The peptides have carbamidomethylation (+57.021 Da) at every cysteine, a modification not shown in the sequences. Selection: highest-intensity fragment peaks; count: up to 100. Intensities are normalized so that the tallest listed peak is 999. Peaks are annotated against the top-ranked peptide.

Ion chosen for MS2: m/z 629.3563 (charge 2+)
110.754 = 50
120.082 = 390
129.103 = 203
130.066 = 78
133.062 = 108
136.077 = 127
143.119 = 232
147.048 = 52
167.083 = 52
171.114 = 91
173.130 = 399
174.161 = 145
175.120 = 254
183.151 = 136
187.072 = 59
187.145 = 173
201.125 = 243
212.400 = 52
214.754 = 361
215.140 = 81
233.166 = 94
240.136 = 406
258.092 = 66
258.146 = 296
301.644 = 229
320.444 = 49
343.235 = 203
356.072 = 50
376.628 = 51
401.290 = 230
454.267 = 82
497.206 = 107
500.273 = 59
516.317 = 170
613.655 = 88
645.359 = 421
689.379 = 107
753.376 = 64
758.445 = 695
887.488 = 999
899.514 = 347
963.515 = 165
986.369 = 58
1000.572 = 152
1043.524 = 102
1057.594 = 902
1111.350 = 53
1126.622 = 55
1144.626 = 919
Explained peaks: y(1) at 175.120; y(3) at 401.290; y(4) at 516.317; y(5) at 645.359; y(6) at 758.445; y(7) at 887.488; y(8) at 1000.572; y(9) at 1057.594; y(10) at 1144.626; b(2) at 201.125; b(3) at 258.146; b(5) at 500.273; y(10)-H2O at 1126.622; b(3)-H2O at 240.136; a(2) at 173.130; internal GI-CO at 143.119; internal GI at 171.114
Proposed peptide: ISGIELEDLLR
Match confidence: 99%
Calculated mass: 1256.6976 Da | Precursor error: +0.3 ppm | Bond coverage: 9 of 10

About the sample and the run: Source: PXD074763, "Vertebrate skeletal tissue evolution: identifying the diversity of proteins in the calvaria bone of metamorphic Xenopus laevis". The biological source of the sample is Xenopus laevis. Sample details: material: calvaria bone (frontoparietal); time: stage NF60 (metamorphic tadpole). Proteolytic enzyme: trypsin. Instrument: Q Exactive HF-X. Fragments with a clear isotope pattern were recalculated as singly charged ions.